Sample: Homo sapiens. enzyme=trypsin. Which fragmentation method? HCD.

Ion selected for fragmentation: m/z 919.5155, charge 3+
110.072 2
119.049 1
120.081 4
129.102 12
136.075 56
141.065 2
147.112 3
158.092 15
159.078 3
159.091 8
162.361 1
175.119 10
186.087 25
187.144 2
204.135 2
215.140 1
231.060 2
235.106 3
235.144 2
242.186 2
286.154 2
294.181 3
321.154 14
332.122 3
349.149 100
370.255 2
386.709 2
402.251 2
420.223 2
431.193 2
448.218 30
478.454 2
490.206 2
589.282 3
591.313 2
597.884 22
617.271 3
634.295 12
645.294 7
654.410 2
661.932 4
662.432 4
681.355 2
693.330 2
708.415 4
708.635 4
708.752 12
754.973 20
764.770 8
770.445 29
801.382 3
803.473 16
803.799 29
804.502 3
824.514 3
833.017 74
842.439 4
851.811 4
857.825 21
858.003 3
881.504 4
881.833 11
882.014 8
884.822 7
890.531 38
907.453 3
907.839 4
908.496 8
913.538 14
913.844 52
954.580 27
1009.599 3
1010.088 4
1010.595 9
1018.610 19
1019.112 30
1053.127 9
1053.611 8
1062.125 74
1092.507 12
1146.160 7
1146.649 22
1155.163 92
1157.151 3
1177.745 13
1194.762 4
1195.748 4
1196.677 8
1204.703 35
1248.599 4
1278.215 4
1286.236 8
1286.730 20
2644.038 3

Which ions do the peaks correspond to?
y1 (175.119); y10 (1194.762); y10++ (597.884); y11++ (661.932); y12++ (754.973); y13++ (804.502); y14++ (833.017); y15++ (890.531); y16++ (954.580); y17++ (1018.610); y18++ (1062.125); y19++ (1155.163); y20++ (1204.703); y21++ (1286.236); y21+++ (857.825); y22+++ (881.504); b2 (186.087); b3 (349.149); b4 (448.218); b5 (634.295); b9 (1092.507); b11 (1248.599); y10-NH3 (1177.745); y15-NH3++ (882.014); y17-H2O++ (1009.599); y17-NH3++ (1010.088); y18-H2O++ (1053.127); y18-NH3++ (1053.611); y19-H2O++ (1146.160); y19-NH3++ (1146.649); b3-NH3 (332.122); b4-NH3 (431.193); b5-NH3 (617.271); a2 (158.092); a3 (321.154); a4 (420.223); p-NH3+++ (913.844); int TL-CO (187.144); int TL (215.140); int AY (235.106); int VW (286.154); imm Y (136.075); imm W (159.091); y11++ isotope (662.432); y22+++ isotope (881.833); y17-NH3++ isotope (1010.595); y17++ isotope (1019.112); y21++ isotope (1286.730)

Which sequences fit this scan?
NAYVWSQKDGVWKPTLVILRINR
Est. probability: 99%